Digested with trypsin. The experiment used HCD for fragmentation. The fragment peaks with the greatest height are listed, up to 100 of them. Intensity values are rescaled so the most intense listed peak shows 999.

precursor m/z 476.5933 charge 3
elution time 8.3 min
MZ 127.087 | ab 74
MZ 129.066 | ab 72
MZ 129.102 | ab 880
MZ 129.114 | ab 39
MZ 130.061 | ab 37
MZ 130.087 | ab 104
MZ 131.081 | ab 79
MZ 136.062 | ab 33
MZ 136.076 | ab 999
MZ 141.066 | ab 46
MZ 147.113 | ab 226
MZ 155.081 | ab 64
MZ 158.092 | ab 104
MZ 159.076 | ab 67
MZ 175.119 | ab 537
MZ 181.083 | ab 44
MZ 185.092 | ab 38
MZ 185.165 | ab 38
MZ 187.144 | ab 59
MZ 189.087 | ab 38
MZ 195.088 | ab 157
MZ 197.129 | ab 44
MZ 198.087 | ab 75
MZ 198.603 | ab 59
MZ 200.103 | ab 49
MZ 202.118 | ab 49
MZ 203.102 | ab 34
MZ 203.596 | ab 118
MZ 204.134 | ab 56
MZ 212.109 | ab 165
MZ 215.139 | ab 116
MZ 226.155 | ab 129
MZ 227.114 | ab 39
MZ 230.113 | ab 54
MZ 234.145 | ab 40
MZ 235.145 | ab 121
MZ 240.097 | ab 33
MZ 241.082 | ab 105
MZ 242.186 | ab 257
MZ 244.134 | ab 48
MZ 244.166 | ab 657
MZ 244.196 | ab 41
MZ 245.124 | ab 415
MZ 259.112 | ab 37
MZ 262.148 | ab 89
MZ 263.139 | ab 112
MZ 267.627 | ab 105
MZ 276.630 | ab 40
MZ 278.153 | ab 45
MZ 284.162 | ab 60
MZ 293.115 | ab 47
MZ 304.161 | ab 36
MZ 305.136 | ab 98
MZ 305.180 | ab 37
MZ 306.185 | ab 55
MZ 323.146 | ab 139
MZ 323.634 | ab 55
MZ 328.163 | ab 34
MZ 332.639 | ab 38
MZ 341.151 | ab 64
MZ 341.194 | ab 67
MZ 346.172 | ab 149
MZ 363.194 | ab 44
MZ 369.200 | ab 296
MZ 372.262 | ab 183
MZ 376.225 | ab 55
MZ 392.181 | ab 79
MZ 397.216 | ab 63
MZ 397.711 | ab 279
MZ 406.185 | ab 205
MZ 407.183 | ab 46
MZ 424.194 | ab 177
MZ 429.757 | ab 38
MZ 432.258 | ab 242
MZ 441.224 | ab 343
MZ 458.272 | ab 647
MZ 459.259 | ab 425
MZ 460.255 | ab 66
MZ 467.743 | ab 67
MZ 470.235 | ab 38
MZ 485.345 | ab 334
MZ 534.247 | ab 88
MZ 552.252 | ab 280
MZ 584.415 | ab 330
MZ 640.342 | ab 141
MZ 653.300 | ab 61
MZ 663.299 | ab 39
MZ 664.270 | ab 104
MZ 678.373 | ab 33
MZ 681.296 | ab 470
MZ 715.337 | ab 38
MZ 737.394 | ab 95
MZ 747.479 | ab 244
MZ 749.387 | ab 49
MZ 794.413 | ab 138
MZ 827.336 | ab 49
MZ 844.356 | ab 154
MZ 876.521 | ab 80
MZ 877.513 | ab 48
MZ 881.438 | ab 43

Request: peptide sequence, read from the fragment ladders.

Precursor m/z 476.5933, charge 3+, neutral mass 1426.758 Da.

y series, read from the C-terminus, starting from water plus a proton (19.018):
y1 147.113: +128.095 = K
y2 244.166: +97.053 = P
y3 372.262: +128.096 = K
y4 485.345: +113.083 = L/I
y5 584.415: +99.070 = V
y6 747.479: +163.064 = Y
y7 876.521: +129.042 = E
End of the y ladder to MH+: 551.24 = residues left unassigned

b ions, from the N-terminus, starting at a proton (1.007):
b2 195.088: +194.081 = a gap, perhaps G + H
b3 323.146: +128.058 = Q
b4 424.194: +101.048 = T
b5 552.252: +128.058 = Q
b6 681.296: +129.044 = E
b7 844.356: +163.060 = Y

Combined: <194.081>QTQEYVLKPK. These steps give only the mass of each gap. Any L could be I.

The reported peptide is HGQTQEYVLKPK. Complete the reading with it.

The gap of 194.081 is HG, calculated 194.080.
Its calculated mass is 1426.757 Da, and the precursor gives 1426.758.

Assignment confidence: 99%
Annotation: 129.10: y1-H2O | 130.09: y1-NH3 | 136.08: Imm-Y | 147.11: y1 | 195.09: b2 | 203.60: b4-H2O²⁺ | 226.16: y2-H2O | 244.17: y2 | 267.63: b5-H2O²⁺ | 276.63: b5²⁺ | 305.14: b3-H2O | 323.15: b3 | 332.64: b6-NH3²⁺ | 341.15: b6²⁺ | 372.26: y3 | 376.23: int(YVL) | 392.18: int(EYV) | 406.19: b4-H2O | 424.19: b4 | 429.76: y7-H2O²⁺ | 485.35: y4 | 534.25: b5-H2O | 552.25: b5 | 584.42: y5 | 653.30: a6 | 664.27: b6-NH3 | 681.30: b6 | 747.48: y6 | 827.34: b7-NH3 | 844.36: b7 | 876.52: y7